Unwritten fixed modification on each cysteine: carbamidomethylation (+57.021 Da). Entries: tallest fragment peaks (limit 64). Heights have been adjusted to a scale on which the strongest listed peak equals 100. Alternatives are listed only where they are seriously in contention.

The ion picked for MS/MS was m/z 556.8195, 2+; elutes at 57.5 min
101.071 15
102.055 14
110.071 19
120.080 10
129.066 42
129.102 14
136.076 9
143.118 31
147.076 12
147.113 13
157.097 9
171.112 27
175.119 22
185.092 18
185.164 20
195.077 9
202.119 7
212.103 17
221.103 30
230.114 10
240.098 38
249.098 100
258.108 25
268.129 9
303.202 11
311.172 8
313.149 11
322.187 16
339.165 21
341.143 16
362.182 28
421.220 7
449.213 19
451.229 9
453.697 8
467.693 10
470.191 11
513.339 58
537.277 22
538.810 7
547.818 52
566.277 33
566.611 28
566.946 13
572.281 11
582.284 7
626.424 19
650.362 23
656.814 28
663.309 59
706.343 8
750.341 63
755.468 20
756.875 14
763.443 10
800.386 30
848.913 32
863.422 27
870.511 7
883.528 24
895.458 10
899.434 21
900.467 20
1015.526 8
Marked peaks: {"147.113": "y1 +K", "303.202": "y3 +GV", "513.339": "y5 +PL", "626.424": "y6 +I", "755.468": "y7 +E", "883.528": "y9 +GA", "230.114": "b2 +QT", "129.102": "y1-H2O", "212.103": "b2-H2O", "341.143": "b4-NH3", "470.191": "b5-NH3", "582.284": "b6-H2O", "101.071": "a1", "202.119": "a2", "547.818": "parent-H2O++", "240.098": "int(GAE-H2O)", "258.108": "int(GAE)", "102.055": "immonium E"}
Match: QTGAEIPLGVK
Certainty: 99%
Alternatives: n/a
Mods: none | Theoretical neutral mass: 1111.6237 Da | Explained intensity: 27% | Bonds covered: 6 of 10

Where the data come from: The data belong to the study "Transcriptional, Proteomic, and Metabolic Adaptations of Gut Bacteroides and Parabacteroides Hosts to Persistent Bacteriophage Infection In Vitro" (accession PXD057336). Peptides were produced with trypsin as the protease. Fragmentation was carried out by HCD, with Orbitrap Exploris 480 as the instrument.